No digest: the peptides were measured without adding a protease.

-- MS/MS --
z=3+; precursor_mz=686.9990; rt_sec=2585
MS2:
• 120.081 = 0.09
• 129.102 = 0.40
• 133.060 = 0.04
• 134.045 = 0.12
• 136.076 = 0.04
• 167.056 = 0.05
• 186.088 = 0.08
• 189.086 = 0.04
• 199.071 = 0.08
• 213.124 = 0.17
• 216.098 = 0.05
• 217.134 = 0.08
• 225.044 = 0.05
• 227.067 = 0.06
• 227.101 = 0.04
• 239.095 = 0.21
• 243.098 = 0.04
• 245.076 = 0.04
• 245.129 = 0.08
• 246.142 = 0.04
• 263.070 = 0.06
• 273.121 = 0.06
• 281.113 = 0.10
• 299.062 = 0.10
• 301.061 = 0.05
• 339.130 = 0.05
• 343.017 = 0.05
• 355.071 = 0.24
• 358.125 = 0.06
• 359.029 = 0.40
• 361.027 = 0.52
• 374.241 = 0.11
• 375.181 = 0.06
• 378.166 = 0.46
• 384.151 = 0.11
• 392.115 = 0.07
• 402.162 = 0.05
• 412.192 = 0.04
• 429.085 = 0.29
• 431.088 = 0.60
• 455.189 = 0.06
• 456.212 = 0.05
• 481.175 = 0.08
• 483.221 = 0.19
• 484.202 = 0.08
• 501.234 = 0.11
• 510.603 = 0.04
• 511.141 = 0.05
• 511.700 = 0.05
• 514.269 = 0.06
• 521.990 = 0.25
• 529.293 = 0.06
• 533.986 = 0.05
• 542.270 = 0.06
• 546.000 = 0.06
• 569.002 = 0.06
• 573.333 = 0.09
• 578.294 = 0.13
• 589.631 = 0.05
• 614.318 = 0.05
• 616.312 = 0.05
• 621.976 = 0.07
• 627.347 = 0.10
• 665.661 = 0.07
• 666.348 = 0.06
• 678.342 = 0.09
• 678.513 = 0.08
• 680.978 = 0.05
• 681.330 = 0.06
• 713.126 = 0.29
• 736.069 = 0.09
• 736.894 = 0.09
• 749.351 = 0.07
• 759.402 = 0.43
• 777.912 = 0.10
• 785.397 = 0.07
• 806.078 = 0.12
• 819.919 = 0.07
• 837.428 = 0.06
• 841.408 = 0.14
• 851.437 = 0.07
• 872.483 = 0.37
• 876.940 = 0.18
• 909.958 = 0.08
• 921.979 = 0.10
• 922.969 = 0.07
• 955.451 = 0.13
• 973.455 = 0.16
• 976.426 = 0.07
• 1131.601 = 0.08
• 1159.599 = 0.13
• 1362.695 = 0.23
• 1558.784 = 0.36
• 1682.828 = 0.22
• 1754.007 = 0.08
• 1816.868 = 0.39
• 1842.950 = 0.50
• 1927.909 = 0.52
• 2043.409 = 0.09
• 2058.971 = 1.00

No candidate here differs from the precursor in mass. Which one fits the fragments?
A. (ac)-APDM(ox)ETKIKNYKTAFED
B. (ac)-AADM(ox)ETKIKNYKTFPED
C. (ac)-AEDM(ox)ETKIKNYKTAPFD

C
Matching b and y ions: 2 for A, 2 for B and 13 for C.

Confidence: 99%
Peak labels: 120.081 (imm F), 134.045 (y1), 136.076 (imm Y), 243.098 (b2), 281.113 (y2), 358.125 (b3), 378.166 (y3), 665.661 (p-CH4SO^3), 678.342 (y6), 777.912 (y13^2), 841.408 (y7), 851.437 (y14^2), 955.451 (y8), 973.455 (y16^2), 976.426 (b8), 1816.868 (y15), 1927.909 (y16-H2O), 2058.971 (p)